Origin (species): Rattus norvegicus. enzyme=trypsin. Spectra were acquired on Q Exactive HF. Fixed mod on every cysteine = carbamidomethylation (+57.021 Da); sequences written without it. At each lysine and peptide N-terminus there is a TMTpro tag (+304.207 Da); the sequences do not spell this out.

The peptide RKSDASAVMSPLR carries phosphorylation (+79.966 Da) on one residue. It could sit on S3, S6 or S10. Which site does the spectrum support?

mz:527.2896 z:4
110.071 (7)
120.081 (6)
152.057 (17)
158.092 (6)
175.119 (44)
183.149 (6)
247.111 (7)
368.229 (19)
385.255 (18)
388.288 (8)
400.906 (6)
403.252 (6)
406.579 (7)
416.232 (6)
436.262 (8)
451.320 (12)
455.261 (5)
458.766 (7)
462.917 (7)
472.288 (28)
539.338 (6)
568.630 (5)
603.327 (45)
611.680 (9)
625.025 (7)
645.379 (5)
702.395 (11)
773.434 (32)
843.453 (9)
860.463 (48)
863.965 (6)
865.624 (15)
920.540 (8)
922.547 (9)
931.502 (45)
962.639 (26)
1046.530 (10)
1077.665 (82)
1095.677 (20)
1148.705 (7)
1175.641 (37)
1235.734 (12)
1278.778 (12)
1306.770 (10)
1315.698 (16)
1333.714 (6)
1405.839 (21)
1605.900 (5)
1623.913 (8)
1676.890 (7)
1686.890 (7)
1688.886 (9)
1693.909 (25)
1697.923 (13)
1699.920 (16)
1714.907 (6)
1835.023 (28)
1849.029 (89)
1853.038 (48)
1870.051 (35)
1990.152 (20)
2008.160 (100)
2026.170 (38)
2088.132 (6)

The position is S3, as in RKS(ph)DASAVMSPLR. Supporting ion data: y8 at 860.463, y9 at 931.502 and b4 at 1175.641. Fit: S3, not S6. y5 at 603.327, y8 at 860.463 and y9 at 931.502 can be matched with the modification on S3, but not with it on S10.

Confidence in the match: 0.99
Assignments: 158.09 y1-17 | 175.12 y1 | 368.23 y3-17 | 385.26 y3 | 416.23 b5(3+) | 455.26 y4-17 | 472.29 y4 | 539.34 b4-98(2+) | 603.33 y5 | 702.40 y6 | 773.43 y7 | 860.46 y8 | 865.62 a2 | 931.50 y9 | 962.64 b3-98 | 1046.53 y10 | 1077.67 b4-98 | 1148.71 b5-98 | 1175.64 b4 | 1235.73 b6-98 | 1306.77 b7-98 | 1315.70 b6-18 | 1333.71 b6 | 1405.84 b8-98 | 1623.91 b10-98